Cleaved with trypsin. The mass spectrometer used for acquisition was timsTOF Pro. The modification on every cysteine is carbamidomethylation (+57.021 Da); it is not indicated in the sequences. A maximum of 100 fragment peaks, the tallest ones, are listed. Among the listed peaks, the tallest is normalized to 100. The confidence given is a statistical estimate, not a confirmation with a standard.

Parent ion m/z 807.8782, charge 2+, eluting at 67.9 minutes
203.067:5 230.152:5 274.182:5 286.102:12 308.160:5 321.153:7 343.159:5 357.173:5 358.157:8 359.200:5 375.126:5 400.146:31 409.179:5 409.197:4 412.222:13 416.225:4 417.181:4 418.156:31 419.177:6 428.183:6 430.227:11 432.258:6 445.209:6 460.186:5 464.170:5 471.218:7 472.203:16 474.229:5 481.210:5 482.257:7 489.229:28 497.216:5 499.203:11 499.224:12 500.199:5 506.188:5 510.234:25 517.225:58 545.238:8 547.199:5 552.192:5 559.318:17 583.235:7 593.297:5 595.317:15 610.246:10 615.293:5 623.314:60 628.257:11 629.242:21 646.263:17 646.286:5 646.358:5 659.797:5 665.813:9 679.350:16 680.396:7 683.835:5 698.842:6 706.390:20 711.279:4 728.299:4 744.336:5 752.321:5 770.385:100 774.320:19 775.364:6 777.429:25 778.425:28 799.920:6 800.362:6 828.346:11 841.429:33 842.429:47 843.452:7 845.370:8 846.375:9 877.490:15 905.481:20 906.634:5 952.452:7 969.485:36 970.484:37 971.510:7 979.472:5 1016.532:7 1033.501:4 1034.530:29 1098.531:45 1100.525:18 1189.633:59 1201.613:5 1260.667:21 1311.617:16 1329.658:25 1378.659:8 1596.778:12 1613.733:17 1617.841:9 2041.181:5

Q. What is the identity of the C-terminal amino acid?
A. Arginine, i.e. R.

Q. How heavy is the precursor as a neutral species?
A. With 1.00728 as the proton mass, (m/z − 1.00728) × 2 = 1613.742 Da.

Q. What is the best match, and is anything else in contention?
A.
* DSTNVEQAFLTM(ox)SR	0.99

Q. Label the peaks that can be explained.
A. b2+ = 203.067, b3-H2O+ = 286.102, int(NVE) = 343.159, int(VEQ) = 357.173, b4-H2O+ = 400.146, y3+ = 409.179, b4+ = 418.156, int(NVEQ) = 471.218, a5+ = 489.229, b5-H2O+ = 499.224, b5-NH3+ = 500.199, y4+ = 510.234, b5+ = 517.225, y5-CH4SO+ = 559.318, y5+ = 623.314, b6-H2O+ = 628.257, b6-NH3+ = 629.242, b6+ = 646.263, y6-CH4SO+ = 706.390, y6+ = 770.385, b7+ = 774.320, y7-CH4SO+ = 777.429, b8-NH3+ = 828.346, y7+ = 841.429, b8+ = 845.370, y8-CH4SO+ = 905.481, y8-NH3+ = 952.452, y8+ = 969.485, y8+ iso1 = 970.484, y9-CH4SO+ = 1034.530, y9+ = 1098.531, y11+ = 1311.617

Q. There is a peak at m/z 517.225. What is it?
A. At m/z 517.225: b5+, corresponding to the first 5 residues (DSTNV), charge 1+.

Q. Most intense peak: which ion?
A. m/z 770.385 is labelled y6+, which refers to the last 6 residues (FLTMSR), charge 1+.

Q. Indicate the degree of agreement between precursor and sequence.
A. The error is +3.9 ppm, given a calculated m/z of 807.8750.